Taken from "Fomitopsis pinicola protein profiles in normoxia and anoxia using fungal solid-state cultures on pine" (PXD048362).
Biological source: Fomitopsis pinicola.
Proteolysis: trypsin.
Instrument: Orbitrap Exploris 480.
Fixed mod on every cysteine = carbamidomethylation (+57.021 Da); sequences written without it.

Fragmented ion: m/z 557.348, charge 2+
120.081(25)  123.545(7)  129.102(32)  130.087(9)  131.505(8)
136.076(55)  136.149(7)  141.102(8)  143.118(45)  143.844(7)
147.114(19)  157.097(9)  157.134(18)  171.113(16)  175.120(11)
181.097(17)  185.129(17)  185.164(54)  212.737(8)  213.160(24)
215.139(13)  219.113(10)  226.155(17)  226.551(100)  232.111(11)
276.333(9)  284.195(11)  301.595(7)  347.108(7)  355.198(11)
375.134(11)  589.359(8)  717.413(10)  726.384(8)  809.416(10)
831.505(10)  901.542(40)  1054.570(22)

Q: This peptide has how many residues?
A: Number of residues: 10.

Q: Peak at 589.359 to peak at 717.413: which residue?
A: Gap of 128.054 observed, consistent with residue mass 128.059 for glutamine (Q).

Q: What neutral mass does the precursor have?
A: 1112.681 Da, which is the difference m/z − 1.00728 multiplied by 2.

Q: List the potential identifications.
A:
1) IVALQTELVK (99%)

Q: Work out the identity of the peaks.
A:
m/z 147.114: y1 +K
m/z 589.359: y5
m/z 717.413: y6 +Q
m/z 901.542: y8 +AL
m/z 213.160: b2 +IV
m/z 284.195: b3 +A
m/z 129.102: y1-H2O
m/z 130.087: y1-NH3
m/z 185.164: a2

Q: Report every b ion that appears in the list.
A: b2 and b3.

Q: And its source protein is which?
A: Pep3/Vps18/deep orange domain-containing protein (FOMPIDRAFT_1058332, S8EKX3, Fomitopsis schrenkii), residues 939 to 948.